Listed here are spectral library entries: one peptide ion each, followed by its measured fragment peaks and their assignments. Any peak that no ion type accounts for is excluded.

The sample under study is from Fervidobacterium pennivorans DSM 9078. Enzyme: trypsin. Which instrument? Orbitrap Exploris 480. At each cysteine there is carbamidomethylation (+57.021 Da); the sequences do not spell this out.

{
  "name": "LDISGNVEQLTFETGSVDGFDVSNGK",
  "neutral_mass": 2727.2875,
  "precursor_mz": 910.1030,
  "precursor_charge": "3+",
  "ms2": [[120.081,78,"F immonium"],[129.102,19,"y1-H2O"],[201.123,21,"a2"],[204.134,11,"y2"],[229.119,24,"b2"],[259.105,12,"int SGN"],[318.178,13,"y3"],[378.167,15,"int TFE"],[405.210,46,"y4"],[504.276,16,"y5"],[583.277,11,"b6-NH3"],[619.306,27,"y6"],[699.370,16,"b7"],[823.391,52,"y8"],[921.400,13,"y9-NH3"],[938.421,100,"y9"],[956.470,16,"b9"],[1037.487,21,"y10"],[1124.524,20,"y11"],[1181.552,51,"y12"]]
}
ID confidence: very high

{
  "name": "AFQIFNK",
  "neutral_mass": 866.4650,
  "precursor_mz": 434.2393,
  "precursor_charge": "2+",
  "ms2": [[120.081,100,"F immonium"],[129.102,20,"y1-H2O"],[130.086,3,"y1-NH3"],[147.113,8,"y1"],[191.118,44,"a2"],[214.155,5,"int QI-CO"],[219.112,8,"b2"],[242.150,4,"int QI"],[243.145,2,"y2-H2O"],[244.129,5,"y2-NH3"],[261.156,17,"y2"],[262.118,3,"int FN"],[276.134,5,"int FQ"],[347.171,3,"b3"],[389.218,2,"int FQI"],[390.210,2,"y6-NH3²⁺"],[391.197,2,"y3-NH3"],[408.224,14,"y3"],[521.308,10,"y4"],[632.342,13,"y5-NH3"],[649.365,8,"y5"],[796.435,2,"y6"]]
}
ID confidence: very high

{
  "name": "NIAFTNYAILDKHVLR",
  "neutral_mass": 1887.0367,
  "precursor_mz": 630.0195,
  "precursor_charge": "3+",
  "ms2": [[120.081,36,"F immonium"],[136.076,18,"Y immonium"],[175.118,20,"y1"],[185.165,7,"int VL-CO"],[191.118,9,"int AF-CO"],[200.139,100,"a2"],[213.160,4,"int VL"],[216.098,8,"int TN"],[219.113,9,"int AF"],[228.134,34,"b2"],[288.204,9,"y2"],[299.172,11,"b3"],[387.272,4,"y3"],[524.330,7,"y4"],[532.835,7,"y9²⁺"],[614.368,4,"y10²⁺"],[652.421,20,"y5"],[671.385,4,"y11²⁺"],[721.911,6,"y12²⁺"],[722.407,10,"y12²⁺ iso1"],[767.443,16,"y6"],[795.439,6,"y13²⁺"],[822.449,5,"y14-NH3²⁺"],[830.965,13,"y14²⁺"],[831.460,17,"y14²⁺ iso1"],[880.538,28,"y7"],[993.626,21,"y8"],[1064.660,23,"y9"],[1227.726,10,"y10"]]
}
ID confidence: very high